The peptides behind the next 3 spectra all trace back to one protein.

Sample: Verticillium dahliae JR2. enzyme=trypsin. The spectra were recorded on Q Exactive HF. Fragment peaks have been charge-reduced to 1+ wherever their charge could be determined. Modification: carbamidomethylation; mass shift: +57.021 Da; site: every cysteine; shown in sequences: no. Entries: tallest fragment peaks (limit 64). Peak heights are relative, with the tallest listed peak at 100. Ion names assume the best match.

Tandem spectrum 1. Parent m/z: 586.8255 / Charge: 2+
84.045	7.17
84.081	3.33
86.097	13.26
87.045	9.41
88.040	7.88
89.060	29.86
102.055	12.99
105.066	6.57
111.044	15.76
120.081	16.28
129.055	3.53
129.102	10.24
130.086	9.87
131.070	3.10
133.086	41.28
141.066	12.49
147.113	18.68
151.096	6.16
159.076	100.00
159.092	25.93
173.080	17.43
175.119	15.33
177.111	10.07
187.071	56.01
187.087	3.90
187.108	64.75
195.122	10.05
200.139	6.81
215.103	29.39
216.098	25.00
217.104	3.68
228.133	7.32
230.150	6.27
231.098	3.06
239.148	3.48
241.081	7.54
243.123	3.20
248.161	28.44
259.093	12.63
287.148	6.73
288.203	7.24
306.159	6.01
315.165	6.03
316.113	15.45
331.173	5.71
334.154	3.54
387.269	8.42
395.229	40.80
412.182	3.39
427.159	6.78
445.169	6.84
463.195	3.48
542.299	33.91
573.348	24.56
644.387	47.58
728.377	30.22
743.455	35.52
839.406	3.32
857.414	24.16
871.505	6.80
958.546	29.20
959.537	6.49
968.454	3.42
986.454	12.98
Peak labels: y1 (175.119) | y2 (288.203) | y3 (387.269) | y4 (573.348) | y5 (644.387) | y6 (743.455) | y7 (871.505) | y8 (958.546) | b2 (215.103) | b4-H2O (412.182) | a1 (88.040) | a2 (187.108) | internal-VSQ (315.165) | imm(Q-NH3) (84.045) | imm(L/I) (86.097) | imm(W) (159.092)
Best hit: DVSQVAWVLR
Posterior probability: 99%

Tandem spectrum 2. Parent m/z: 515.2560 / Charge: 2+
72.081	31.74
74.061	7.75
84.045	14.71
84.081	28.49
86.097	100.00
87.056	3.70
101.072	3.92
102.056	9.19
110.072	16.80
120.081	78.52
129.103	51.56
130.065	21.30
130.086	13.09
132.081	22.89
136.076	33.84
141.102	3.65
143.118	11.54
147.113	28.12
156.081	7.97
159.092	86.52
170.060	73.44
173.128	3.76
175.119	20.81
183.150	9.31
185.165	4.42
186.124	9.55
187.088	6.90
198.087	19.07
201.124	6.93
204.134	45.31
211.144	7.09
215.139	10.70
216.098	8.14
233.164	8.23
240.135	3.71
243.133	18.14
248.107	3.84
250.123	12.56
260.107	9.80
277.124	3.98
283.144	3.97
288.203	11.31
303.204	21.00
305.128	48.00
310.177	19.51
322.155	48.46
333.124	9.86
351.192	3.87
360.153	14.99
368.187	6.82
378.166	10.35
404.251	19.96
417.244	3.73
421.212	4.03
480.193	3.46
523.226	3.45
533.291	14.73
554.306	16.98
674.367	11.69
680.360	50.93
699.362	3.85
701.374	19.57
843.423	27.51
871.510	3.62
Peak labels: y1 (147.113) | y2 (204.134) | y3 (303.204) | y4 (404.251) | y5 (533.291) | y6 (680.360) | y7 (843.423) | y1-H2O (129.103) | y1-NH3 (130.086) | y2-H2O (186.124) | a2 (322.155) | internal-TV-CO (173.128) | internal-TV (201.124) | internal-FET-H2O (360.153) | internal-FET (378.166) | imm(V) (72.081) | imm(T) (74.061) | imm(E-H2O) (84.045) | imm(K-NH3) (84.081) | imm(E) (102.056) | imm(F) (120.081) | imm(Y) (136.076) | imm(W) (159.092)
Best hit: WYFETVGK
Posterior probability: 99%

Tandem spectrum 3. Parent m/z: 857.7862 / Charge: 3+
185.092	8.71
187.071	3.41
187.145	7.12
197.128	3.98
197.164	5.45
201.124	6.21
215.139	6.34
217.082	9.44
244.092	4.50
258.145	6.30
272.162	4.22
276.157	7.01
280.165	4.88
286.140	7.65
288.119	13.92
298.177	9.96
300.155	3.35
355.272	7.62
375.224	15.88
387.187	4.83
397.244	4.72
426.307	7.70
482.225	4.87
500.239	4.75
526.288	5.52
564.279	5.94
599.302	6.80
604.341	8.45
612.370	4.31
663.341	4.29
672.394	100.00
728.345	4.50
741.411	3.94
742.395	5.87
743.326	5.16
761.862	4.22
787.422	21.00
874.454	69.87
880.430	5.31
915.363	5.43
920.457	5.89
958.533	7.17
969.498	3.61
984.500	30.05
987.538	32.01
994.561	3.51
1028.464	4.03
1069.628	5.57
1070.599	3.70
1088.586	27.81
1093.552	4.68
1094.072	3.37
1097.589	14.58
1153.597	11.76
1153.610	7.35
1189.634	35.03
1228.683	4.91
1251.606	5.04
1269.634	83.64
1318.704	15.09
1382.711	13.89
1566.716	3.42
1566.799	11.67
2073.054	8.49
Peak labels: y2 (276.157) | y3 (375.224) | y6 (672.394) | y7 (787.422) | y8 (874.454) | y9 (987.538) | y10 (1088.586) | y11 (1189.634) | b3 (355.272) | b4 (426.307) | b6 (612.370) | b7 (741.411) | b9 (984.500) | b10 (1097.589) | b12 (1269.634) | b13 (1382.711) | b14^2+ (742.395) | y2-H2O (258.145) | b6-NH3^2+ (298.177) | b15-H2O (1566.799) | internal-PS (185.092) | internal-GE (187.071) | internal-IT-CO (187.145) | internal-IT-H2O (197.128) | internal-LS (201.124) | internal-IT (215.139) | internal-DQ (244.092) | internal-LGD (286.140) | internal-GDIT (387.187) | internal-PSIV (397.244) | internal-PSIVE (526.288)
Best hit: KILAGEEDQLGDITTLSDPSIVEK
Posterior probability: 99%

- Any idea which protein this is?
  Acetyl-coenzyme A synthetase (BJF96_g449, A0A444S1H1).

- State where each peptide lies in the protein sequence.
  DVSQVAWVLR (134-143), WYFETVGK (412-419), KILAGEEDQLGDITTLSDPSIVEK (634-657).

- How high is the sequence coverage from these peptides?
  Covered residues: 42/669 (6%).